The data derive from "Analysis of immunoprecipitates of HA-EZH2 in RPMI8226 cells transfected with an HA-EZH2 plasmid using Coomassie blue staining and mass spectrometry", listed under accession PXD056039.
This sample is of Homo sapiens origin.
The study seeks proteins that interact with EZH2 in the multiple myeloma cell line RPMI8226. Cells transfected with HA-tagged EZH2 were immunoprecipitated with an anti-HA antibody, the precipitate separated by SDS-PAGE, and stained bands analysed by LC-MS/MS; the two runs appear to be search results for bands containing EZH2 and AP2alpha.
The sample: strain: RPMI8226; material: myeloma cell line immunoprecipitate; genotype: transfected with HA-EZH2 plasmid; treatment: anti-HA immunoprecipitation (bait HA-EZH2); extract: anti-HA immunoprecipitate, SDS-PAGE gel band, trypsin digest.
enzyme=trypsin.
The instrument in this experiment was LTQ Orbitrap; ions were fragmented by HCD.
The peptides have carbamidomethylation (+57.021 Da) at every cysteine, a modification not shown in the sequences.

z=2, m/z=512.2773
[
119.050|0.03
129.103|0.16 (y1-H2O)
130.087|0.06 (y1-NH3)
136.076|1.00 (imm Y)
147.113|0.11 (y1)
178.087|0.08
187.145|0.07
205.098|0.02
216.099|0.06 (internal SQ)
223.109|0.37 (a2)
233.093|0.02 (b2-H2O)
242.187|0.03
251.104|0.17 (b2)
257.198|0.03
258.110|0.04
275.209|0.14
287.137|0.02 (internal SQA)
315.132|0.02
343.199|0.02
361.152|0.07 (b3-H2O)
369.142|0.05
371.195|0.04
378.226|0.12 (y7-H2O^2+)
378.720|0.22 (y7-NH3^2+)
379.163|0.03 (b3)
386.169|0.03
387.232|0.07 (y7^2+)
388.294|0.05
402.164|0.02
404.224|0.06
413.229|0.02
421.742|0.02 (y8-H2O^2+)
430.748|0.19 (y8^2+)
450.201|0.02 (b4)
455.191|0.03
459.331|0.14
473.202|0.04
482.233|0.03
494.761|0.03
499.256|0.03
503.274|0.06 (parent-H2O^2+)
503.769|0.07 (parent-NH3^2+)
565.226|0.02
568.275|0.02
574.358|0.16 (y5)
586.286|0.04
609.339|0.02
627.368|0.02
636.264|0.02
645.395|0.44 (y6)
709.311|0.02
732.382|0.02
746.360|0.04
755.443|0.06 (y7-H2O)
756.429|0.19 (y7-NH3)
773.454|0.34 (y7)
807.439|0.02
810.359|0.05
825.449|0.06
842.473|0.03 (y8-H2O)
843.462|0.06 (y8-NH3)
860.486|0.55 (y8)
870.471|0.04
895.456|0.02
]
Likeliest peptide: YSQAKDLAK
Confidence: 0.85
Alternatives: YSQADKLAK (prob. 0.15)
Calculated monoisotopic mass: 1022.5397 Da; Intensity explained: 77%; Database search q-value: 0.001; Protein match: RNA cytosine C(5)-methyltransferase NSUN2 (NSUN2, Q08J23); Protein positions: 646-654; Species: Homo sapiens; Order taken from the database: K5-A8